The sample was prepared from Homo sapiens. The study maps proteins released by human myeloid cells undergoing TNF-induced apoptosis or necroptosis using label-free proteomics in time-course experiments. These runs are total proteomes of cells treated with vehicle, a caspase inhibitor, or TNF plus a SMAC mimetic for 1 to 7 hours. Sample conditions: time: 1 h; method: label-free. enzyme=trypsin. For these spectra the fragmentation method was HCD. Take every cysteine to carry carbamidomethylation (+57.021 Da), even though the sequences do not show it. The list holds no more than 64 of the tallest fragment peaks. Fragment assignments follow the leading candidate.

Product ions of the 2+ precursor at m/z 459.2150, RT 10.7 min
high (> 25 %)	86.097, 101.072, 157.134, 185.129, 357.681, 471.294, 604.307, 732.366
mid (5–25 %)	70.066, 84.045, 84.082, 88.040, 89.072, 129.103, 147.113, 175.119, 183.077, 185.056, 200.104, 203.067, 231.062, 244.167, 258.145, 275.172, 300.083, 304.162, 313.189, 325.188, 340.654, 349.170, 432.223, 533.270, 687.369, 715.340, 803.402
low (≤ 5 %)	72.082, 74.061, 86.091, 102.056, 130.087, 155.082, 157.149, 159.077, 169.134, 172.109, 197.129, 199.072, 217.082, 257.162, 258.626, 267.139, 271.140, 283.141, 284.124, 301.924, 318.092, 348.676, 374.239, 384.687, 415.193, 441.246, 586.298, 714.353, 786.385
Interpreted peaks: y1 = 147.11, y2 = 275.17, y3 = 374.24, y4 = 471.29, y6 = 687.37, b2 = 231.06, b3 = 318.09, y1-H2O = 129.10, y1-NH3 = 130.09, y2-H2O = 257.16, y2-NH3 = 258.15, b3-H2O = 300.08, a1 = 88.04, a2 = 203.07, imm. P = 70.07, imm. V = 72.08, imm. E-H2O = 84.05, imm. K-NH3 = 84.08, imm. Q = 101.07, imm. E = 102.06
Potential peptides:
* DDSEPVQK: 0.95
Modified residues: none; Error: +1.8 ppm; Share of listed intensity explained: 29%; Protein: Ras GTPase-activating protein-binding protein 1 (G3BP1, Q13283); Taxon: Homo sapiens; Neutral mass: 916.415 Da